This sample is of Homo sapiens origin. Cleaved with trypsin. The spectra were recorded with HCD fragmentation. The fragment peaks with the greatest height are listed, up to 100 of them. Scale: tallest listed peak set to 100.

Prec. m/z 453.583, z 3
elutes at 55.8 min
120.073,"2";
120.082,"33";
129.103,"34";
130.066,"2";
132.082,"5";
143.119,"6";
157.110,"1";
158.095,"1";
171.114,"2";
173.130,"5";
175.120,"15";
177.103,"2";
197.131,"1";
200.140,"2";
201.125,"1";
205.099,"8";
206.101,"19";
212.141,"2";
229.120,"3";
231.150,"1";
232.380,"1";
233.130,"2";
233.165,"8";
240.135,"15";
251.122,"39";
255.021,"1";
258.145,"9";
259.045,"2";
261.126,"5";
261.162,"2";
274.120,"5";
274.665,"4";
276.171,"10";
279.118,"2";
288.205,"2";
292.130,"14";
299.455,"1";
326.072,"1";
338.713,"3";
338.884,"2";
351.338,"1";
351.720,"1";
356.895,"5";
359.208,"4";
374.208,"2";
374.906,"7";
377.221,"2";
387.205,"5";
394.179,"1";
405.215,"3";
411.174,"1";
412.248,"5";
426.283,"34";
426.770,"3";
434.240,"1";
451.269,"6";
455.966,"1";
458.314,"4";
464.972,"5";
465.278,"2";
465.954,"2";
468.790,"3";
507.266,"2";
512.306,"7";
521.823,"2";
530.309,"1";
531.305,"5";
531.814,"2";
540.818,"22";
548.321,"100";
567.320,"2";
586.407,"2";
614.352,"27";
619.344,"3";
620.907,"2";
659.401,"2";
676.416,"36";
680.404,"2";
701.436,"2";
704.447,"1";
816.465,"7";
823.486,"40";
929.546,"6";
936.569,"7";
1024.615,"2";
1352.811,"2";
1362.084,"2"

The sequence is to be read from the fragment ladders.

Precursor m/z 453.583, charge 3+, neutral mass 1357.727 Da.

For the y series, read from the C-terminus and start from water plus a proton (19.018):
y1 175.120: +156.102 = R
y2 288.205: +113.085 = L/I
y3 451.269: +163.064 = Y
y4 548.321: +97.052 = P
y5 676.416: +128.095 = K
y6 823.486: +147.070 = F
y7 936.569: +113.083 = L/I
The last y ion falls 422.17 short of MH+, which corresponds to a stretch of undetermined residues

Sequence with mass gaps: (422.17 Da)LFKPYLR. L stands for leucine or isoleucine, which have the same mass.

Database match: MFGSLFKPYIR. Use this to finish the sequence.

- MFGS: calculated 422.162, observed 422.17
The whole peptide comes to 1357.722 Da, against 1357.727 measured.

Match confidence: 0.99
Fragment annotation: [(175.12, "y1"), (288.21, "y2"), (451.27, "y3"), (548.32, "y4"), (274.67, "y4++"), (676.42, "y5"), (338.71, "y5++"), (823.49, "y6"), (412.25, "y6++"), (936.57, "y7"), (468.79, "y7++"), (512.31, "y8++"), (540.82, "y9++"), (614.35, "y10++"), (279.12, "b2"), (157.11, "y1-H2O"), (158.10, "y1-NH3"), (434.24, "y3-NH3"), (530.31, "y4-H2O"), (531.81, "y9-H2O++"), (251.12, "a2"), (173.13, "internal SL-CO"), (177.10, "internal FG-CO"), (201.13, "internal SL"), (205.10, "internal FG"), (233.13, "internal PY-CO"), (233.17, "internal LF-CO"), (240.14, "internal GSL-H2O"), (258.15, "internal GSL"), (261.13, "internal PY"), (261.16, "internal LF"), (274.12, "internal FGS-H2O"), (276.17, "internal FK"), (292.13, "internal FGS"), (374.21, "internal PYI"), (405.22, "internal FGSL"), (120.08, "imm. F")]